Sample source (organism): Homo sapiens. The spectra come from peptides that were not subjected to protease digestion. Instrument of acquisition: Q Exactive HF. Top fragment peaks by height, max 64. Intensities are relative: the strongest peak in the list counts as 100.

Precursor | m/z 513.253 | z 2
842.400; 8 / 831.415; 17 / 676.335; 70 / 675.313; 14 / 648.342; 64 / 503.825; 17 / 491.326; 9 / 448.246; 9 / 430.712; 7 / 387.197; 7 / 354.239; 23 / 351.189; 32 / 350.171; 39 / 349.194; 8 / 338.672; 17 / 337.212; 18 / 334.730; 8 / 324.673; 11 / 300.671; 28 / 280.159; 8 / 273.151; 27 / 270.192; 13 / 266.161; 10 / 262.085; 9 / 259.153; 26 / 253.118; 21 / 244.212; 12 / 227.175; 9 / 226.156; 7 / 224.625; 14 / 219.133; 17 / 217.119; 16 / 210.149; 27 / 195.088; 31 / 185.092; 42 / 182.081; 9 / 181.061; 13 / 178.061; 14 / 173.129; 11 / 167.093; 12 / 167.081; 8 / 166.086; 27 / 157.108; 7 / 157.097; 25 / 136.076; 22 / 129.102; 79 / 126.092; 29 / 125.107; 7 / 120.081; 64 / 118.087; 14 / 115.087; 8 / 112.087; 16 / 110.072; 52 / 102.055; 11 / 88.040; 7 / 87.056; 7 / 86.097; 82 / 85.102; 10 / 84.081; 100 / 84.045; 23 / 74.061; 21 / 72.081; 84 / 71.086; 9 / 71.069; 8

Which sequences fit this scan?
GHRPPMPSF (secure)

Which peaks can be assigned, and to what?
110.072: imm(H), 112.087: imm(R-NH3), 120.081: imm(F), 166.086: y1, 167.093: a2, 195.088: b2, 224.625: b4++, 253.118: y2, 273.151: b5++, 338.672: b6++, 350.171: y3, 351.189: b3, 387.197: b7++, 430.712: b8++, 448.246: b4, 648.342: a6, 675.313: y6, 676.335: b6, 831.415: y7

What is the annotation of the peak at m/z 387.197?
For m/z 387.197, the assignment is b7++: the first 7 residues (GHRPPMP), charge 2+.